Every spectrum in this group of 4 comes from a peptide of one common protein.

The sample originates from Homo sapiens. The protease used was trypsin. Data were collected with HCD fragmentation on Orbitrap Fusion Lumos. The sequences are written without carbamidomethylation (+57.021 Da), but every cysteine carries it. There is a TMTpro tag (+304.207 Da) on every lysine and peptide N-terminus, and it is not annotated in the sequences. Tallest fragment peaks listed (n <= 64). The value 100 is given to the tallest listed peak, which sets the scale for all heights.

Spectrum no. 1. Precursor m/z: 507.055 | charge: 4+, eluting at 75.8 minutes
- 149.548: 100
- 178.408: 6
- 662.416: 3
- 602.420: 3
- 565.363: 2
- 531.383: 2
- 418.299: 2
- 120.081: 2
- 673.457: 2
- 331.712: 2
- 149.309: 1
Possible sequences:
* LIAASQSFLQPGGK - 90%
Fragment annotation:
- 149.548: 100 "unassigned"
- 178.408: 6 "unassigned"
- 662.416: 3 "y4"
- 602.420: 3 "b3"
- 565.363: 2 "y3"
- 531.383: 2 "b2"
- 418.299: 2 "b1"
- 120.081: 2 "imm F"
- 673.457: 2 "b4"
- 331.712: 2 "y4++"
- 149.309: 1 "unassigned"

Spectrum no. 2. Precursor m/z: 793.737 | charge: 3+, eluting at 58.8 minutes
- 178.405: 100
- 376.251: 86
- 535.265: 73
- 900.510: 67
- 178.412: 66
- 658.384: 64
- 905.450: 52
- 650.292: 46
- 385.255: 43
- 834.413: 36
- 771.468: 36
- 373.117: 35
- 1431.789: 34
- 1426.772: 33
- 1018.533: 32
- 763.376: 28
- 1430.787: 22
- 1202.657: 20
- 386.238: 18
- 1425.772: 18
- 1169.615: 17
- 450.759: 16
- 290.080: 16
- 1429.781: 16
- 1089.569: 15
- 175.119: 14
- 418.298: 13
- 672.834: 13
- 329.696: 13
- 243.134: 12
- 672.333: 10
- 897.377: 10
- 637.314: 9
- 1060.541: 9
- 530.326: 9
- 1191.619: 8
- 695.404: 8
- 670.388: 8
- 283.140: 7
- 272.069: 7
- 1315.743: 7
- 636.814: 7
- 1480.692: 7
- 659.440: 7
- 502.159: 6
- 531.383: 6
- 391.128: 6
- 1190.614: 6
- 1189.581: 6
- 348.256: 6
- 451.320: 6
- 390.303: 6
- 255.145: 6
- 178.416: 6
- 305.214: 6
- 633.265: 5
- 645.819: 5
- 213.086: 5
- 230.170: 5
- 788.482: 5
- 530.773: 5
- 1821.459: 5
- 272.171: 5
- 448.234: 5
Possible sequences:
* APGQLECETAIAALN[Deamidated]SCLR - 99%
Fragment annotation:
- 178.405: 100 "unassigned"
- 376.251: 86 "b1"
- 535.265: 73 "y4"
- 900.510: 67 "b6"
- 178.412: 66 "unassigned"
- 658.384: 64 "b4"
- 905.450: 52 "y8"
- 650.292: 46 "y5"
- 385.255: 43 "unassigned"
- 834.413: 36 "y7"
- 771.468: 36 "b5"
- 373.117: 35 "int(CET-H2O)"
- 1431.789: 34 "unassigned"
- 1426.772: 33 "unassigned"
- 1018.533: 32 "y9"
- 763.376: 28 "y6"
- 1430.787: 22 "unassigned"
- 1202.657: 20 "unassigned"
- 386.238: 18 "unassigned"
- 1425.772: 18 "unassigned"
- 1169.615: 17 "unassigned"
- 450.759: 16 "unassigned"
- 290.080: 16 "int(EC)"
- 1429.781: 16 "unassigned"
- 1089.569: 15 "y10"
- 175.119: 14 "y1"
- 418.298: 13 "unassigned"
- 672.834: 13 "unassigned"
- 329.696: 13 "unassigned"
- 243.134: 12 "int(LE)"
- 672.333: 10 "unassigned"
- 897.377: 10 "unassigned"
- 637.314: 9 "unassigned"
- 1060.541: 9 "b7"
- 530.326: 9 "b3"
- 1191.619: 8 "y11 isotope"
- 695.404: 8 "unassigned"
- 670.388: 8 "unassigned"
- 283.140: 7 "int(PGQ)"
- 272.069: 7 "int(EC-H2O)"
- 1315.743: 7 "unassigned"
- 636.814: 7 "unassigned"
- 1480.692: 7 "unassigned"
- 659.440: 7 "unassigned"
- 502.159: 6 "unassigned"
- 531.383: 6 "unassigned"
- 391.128: 6 "int(CET)"
- 1190.614: 6 "y11"
- 1189.581: 6 "b8"
- 348.256: 6 "a1"
- 451.320: 6 "unassigned"
- 390.303: 6 "unassigned"
- 255.145: 6 "unassigned"
- 178.416: 6 "unassigned"
- 305.214: 6 "whole tag"
- 633.265: 5 "y5-NH3"
- 645.819: 5 "unassigned"
- 213.086: 5 "unassigned"
- 230.170: 5 "unassigned"
- 788.482: 5 "unassigned"
- 530.773: 5 "unassigned"
- 1821.459: 5 "unassigned"
- 272.171: 5 "unassigned"
- 448.234: 5 "y3"

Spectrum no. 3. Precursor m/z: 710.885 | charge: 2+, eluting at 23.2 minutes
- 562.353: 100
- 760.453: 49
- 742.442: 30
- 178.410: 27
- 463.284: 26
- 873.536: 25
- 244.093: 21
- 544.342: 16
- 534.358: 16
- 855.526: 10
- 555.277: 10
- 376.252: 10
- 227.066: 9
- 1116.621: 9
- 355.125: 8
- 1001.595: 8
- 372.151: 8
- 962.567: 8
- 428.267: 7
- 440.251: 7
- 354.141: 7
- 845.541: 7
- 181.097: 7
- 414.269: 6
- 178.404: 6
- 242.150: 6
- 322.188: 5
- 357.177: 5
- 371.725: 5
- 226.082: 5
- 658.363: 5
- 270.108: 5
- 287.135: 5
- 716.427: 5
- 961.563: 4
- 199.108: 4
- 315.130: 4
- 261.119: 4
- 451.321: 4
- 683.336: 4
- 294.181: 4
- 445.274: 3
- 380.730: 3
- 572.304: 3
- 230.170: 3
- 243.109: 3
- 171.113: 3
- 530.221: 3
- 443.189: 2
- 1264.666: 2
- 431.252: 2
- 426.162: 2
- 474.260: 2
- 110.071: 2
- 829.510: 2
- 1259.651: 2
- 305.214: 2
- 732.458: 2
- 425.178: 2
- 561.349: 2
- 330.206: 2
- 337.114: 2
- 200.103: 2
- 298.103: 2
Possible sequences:
* ASVPTIQDQAS - 99%
Fragment annotation:
- 562.353: 100 "b3"
- 760.453: 49 "b5"
- 742.442: 30 "b5-H2O"
- 178.410: 27 "unassigned"
- 463.284: 26 "b2"
- 873.536: 25 "b6"
- 244.093: 21 "int(QD)"
- 544.342: 16 "b3-H2O"
- 534.358: 16 "a3"
- 855.526: 10 "b6-H2O"
- 555.277: 10 "int(PTIQD)"
- 376.252: 10 "b1"
- 227.066: 9 "unassigned"
- 1116.621: 9 "b8"
- 355.125: 8 "unassigned"
- 1001.595: 8 "b7"
- 372.151: 8 "int(QDQ)"
- 962.567: 8 "unassigned"
- 428.267: 7 "unassigned"
- 440.251: 7 "int(PTIQ)"
- 354.141: 7 "unassigned"
- 845.541: 7 "a6"
- 181.097: 7 "int(PT-H2O)"
- 414.269: 6 "unassigned"
- 178.404: 6 "unassigned"
- 242.150: 6 "int(IQ)"
- 322.188: 5 "unassigned"
- 357.177: 5 "int(IQD)"
- 371.725: 5 "unassigned"
- 226.082: 5 "unassigned"
- 658.363: 5 "unassigned"
- 270.108: 5 "unassigned"
- 287.135: 5 "y3-H2O"
- 716.427: 5 "unassigned"
- 961.563: 4 "unassigned"
- 199.108: 4 "int(PT)"
- 315.130: 4 "int(DQA)"
- 261.119: 4 "unassigned"
- 451.321: 4 "unassigned"
- 683.336: 4 "int(PTIQDQ)"
- 294.181: 4 "unassigned"
- 445.274: 3 "b2-H2O"
- 380.730: 3 "unassigned"
- 572.304: 3 "unassigned"
- 230.170: 3 "unassigned"
- 243.109: 3 "unassigned"
- 171.113: 3 "int(PT-CO)"
- 530.221: 3 "y5-H2O"
- 443.189: 2 "int(QDQA)"
- 1264.666: 2 "unassigned"
- 431.252: 2 "unassigned"
- 426.162: 2 "unassigned"
- 474.260: 2 "unassigned"
- 110.071: 2 "unassigned"
- 829.510: 2 "unassigned"
- 1259.651: 2 "unassigned"
- 305.214: 2 "whole tag"
- 732.458: 2 "a5"
- 425.178: 2 "unassigned"
- 561.349: 2 "unassigned"
- 330.206: 2 "unassigned"
- 337.114: 2 "unassigned"
- 200.103: 2 "int(QA)"
- 298.103: 2 "unassigned"

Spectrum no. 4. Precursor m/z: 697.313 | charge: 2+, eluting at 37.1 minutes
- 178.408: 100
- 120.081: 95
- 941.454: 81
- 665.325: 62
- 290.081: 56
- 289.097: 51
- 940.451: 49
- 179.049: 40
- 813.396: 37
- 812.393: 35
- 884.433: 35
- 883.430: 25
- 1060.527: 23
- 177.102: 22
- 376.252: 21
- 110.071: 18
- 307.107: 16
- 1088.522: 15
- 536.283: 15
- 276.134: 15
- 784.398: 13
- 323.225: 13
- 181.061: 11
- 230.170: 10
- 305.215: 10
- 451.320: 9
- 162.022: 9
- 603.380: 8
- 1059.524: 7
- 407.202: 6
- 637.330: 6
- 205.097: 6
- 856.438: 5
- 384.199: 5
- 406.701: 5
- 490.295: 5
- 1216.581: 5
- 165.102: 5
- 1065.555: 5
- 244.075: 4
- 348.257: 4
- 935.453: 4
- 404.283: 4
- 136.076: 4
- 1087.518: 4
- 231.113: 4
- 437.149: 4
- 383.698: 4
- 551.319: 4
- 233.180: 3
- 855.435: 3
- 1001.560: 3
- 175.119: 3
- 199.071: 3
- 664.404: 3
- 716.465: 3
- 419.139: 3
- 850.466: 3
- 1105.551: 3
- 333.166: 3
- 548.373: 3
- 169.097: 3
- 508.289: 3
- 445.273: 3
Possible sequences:
* ACEFAGFQC - 99%
Fragment annotation:
- 178.408: 100 "unassigned"
- 120.081: 95 "imm F"
- 941.454: 81 "unassigned"
- 665.325: 62 "b3"
- 290.081: 56 "y2-NH3"
- 289.097: 51 "y2-H2O"
- 940.451: 49 "b6"
- 179.049: 40 "y1"
- 813.396: 37 "b4 isotope"
- 812.393: 35 "b4"
- 884.433: 35 "unassigned"
- 883.430: 25 "b5"
- 1060.527: 23 "unassigned"
- 177.102: 22 "int(GF-CO)"
- 376.252: 21 "b1"
- 110.071: 18 "unassigned"
- 307.107: 16 "y2"
- 1088.522: 15 "unassigned"
- 536.283: 15 "b2"
- 276.134: 15 "int(FQ)"
- 784.398: 13 "a4"
- 323.225: 13 "unassigned"
- 181.061: 11 "unassigned"
- 230.170: 10 "unassigned"
- 305.215: 10 "whole tag"
- 451.320: 9 "unassigned"
- 162.022: 9 "unassigned"
- 603.380: 8 "unassigned"
- 1059.524: 7 "a7"
- 407.202: 6 "unassigned"
- 637.330: 6 "a3"
- 205.097: 6 "int(GF)"
- 856.438: 5 "unassigned"
- 384.199: 5 "unassigned"
- 406.701: 5 "unassigned"
- 490.295: 5 "unassigned"
- 1216.581: 5 "unassigned"
- 165.102: 5 "unassigned"
- 1065.555: 5 "unassigned"
- 244.075: 4 "unassigned"
- 348.257: 4 "a1"
- 935.453: 4 "unassigned"
- 404.283: 4 "unassigned"
- 136.076: 4 "unassigned"
- 1087.518: 4 "b7"
- 231.113: 4 "unassigned"
- 437.149: 4 "y3-NH3"
- 383.698: 4 "unassigned"
- 551.319: 4 "unassigned"
- 233.180: 3 "unassigned"
- 855.435: 3 "a5"
- 1001.560: 3 "unassigned"
- 175.119: 3 "unassigned"
- 199.071: 3 "unassigned"
- 664.404: 3 "unassigned"
- 716.465: 3 "unassigned"
- 419.139: 3 "unassigned"
- 850.466: 3 "unassigned"
- 1105.551: 3 "unassigned"
- 333.166: 3 "unassigned"
- 548.373: 3 "unassigned"
- 169.097: 3 "unassigned"
- 508.289: 3 "a2"
- 445.273: 3 "unassigned"

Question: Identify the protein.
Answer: Talin-1 (TLN1, Q9Y490).